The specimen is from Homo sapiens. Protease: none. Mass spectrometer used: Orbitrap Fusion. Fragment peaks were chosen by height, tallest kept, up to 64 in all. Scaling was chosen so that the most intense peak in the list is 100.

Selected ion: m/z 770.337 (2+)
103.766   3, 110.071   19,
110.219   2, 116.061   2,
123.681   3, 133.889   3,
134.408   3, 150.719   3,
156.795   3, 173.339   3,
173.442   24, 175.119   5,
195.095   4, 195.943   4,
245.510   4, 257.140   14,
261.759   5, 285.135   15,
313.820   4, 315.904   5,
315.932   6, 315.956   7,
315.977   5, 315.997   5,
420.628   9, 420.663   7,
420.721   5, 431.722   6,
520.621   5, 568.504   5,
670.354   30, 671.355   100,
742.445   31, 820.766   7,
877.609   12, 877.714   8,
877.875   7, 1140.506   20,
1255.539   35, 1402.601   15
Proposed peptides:
  HFDGSYSTFGEHR | 0.90
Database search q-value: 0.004
Protein match: Alpha-2-macroglobulin (A2M, Q7SIH1)
Location: 1057-1069
Order not fixed by the main ion series: G4-H12
Peak annotations:
175.119 y(1)
1140.506 y(10)
1255.539 y(11)
1402.601 y(12)
285.135 b(2)
257.140 a(2)
110.071 H immonium